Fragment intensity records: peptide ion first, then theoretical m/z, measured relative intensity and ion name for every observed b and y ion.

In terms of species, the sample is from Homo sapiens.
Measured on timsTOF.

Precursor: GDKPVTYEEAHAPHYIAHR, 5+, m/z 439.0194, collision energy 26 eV
383.215, Intensität 507 (y3)
398.203, Intensität 247 (b4)
398.714, Intensität 807 (y6^2)
447.241, Intensität 211 (y7^2)
482.759, Intensität 229 (y8^2)
496.299, Intensität 686 (y4)
497.272, Intensität 565 (b5)
510.238, Intensität 193 (b9^2)
551.289, Intensität 498 (y9^2)
659.362, Intensität 1000 (y5)
715.850, Intensität 40 (y12^2)
796.421, Intensität 40 (y6)
797.381, Intensität 251 (y13^2)
893.474, Intensität 135 (y7)
964.511, Intensität 139 (y8)
1101.570, Intensität 161 (y9)

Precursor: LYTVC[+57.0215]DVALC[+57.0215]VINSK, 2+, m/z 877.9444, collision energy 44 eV
234.145, Intensität 615 (y2)
348.188, Intensität 550 (y3)
378.202, Intensität 523 (b3)
461.272, Intensität 532 (y4)
477.271, Intensität 569 (b4)
560.340, Intensität 468 (y5)
720.371, Intensität 633 (y6)
752.328, Intensität 651 (b6)
833.455, Intensität 688 (y7)
851.397, Intensität 908 (b7)
904.492, Intensität 468 (y8)
922.434, Intensität 275 (b8)
1003.560, Intensität 1000 (y9)
1118.587, Intensität 514 (y10)
1278.618, Intensität 193 (y11)
1377.687, Intensität 431 (y12)

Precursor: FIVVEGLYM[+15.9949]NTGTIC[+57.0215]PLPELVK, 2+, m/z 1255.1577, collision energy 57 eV
360.228, Intensität 231 (b3)
588.339, Intensität 479 (b5)
645.361, Intensität 1000 (b6)
795.497, Intensität 455 (y7)
921.508, Intensität 364 (b8)
955.528, Intensität 397 (y8)
1283.634, Intensität 83 (b11)

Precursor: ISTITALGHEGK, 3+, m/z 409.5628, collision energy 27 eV
333.177, Intensität 464 (y3)
470.236, Intensität 794 (y4)
516.303, Intensität 454 (b5)
527.257, Intensität 722 (y5)
587.340, Intensität 557 (b6)
640.341, Intensität 495 (y6)
711.378, Intensität 773 (y7)
812.426, Intensität 928 (y8)
925.510, Intensität 1000 (y9)

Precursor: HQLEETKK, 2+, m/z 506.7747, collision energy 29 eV
376.255, Intensität 408 (y3)
379.209, Intensität 472 (b3)
505.298, Intensität 451 (y4)
508.251, Intensität 430 (b4)
634.341, Intensität 162 (y5)
637.294, Intensität 887 (b5)
738.342, Intensität 753 (b6)
747.425, Intensität 1000 (y6)
866.437, Intensität 197 (b7)
875.483, Intensität 296 (y7)

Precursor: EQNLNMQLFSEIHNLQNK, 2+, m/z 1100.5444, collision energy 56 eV
485.235, Intensität 466 (b4)
599.278, Intensität 1000 (b5)
616.341, Intensität 822 (y5)
753.400, Intensität 123 (y6)
858.377, Intensität 562 (b7)
866.484, Intensität 575 (y7)
1082.559, Intensität 644 (y9)
1470.770, Intensität 562 (y12)

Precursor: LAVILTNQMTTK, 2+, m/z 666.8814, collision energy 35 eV
284.197, Intensität 881 (b3)
397.281, Intensität 456 (b4)
480.249, Intensität 1000 (y4)
608.307, Intensität 544 (y5)
722.350, Intensität 812 (y6)
823.398, Intensität 436 (y7)
936.482, Intensität 574 (y8)
1049.566, Intensität 456 (y9)

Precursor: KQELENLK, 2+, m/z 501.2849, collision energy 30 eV
257.161, Intensität 487 (b2)
374.240, Intensität 752 (y3)
386.203, Intensität 675 (b3)
499.287, Intensität 316 (b4)
503.282, Intensität 598 (y4)
616.366, Intensität 709 (y5)
628.330, Intensität 427 (b5)
742.373, Intensität 427 (b6)
745.409, Intensität 820 (y6)
855.457, Intensität 256 (b7)
873.468, Intensität 1000 (y7)

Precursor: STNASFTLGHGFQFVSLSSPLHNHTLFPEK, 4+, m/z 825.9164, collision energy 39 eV
373.208, Intensität 562 (y3)
374.167, Intensität 488 (b4)
461.199, Intensität 719 (b5)
520.277, Intensität 380 (y4)
618.330, Intensität 289 (y10^2)
666.857, Intensität 579 (y11^2)
734.408, Intensität 611 (y6)
748.352, Intensität 669 (b14^2)
753.889, Intensität 1000 (y13^2)
810.431, Intensität 421 (y14^2)
853.947, Intensität 545 (y15^2)
903.481, Intensität 198 (y16^2)
977.015, Intensität 587 (y17^2)
1122.569, Intensität 496 (y9)
1220.569, Intensität 430 (b12)
1235.653, Intensität 273 (y10)
1420.730, Intensität 380 (y25^2)

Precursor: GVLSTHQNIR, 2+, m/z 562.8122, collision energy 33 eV
402.246, Intensität 587 (y3)
530.305, Intensität 849 (y4)
667.363, Intensität 198 (y5)
723.378, Intensität 541 (b7)
768.411, Intensität 273 (y6)
837.421, Intensität 244 (b8)
855.443, Intensität 1000 (y7)
968.527, Intensität 302 (y8)

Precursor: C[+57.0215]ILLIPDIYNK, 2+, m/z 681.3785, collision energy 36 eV
274.122, Intensität 455 (b2)
387.206, Intensität 308 (b3)
424.219, Intensität 474 (y3)
500.290, Intensität 455 (b4)
537.303, Intensität 1000 (y4)
613.374, Intensität 173 (b5)
652.330, Intensität 321 (y5)
749.383, Intensität 853 (y6)
862.467, Intensität 314 (y7)
975.551, Intensität 526 (y8)
1088.635, Intensität 667 (y9)
1201.719, Intensität 58 (y10)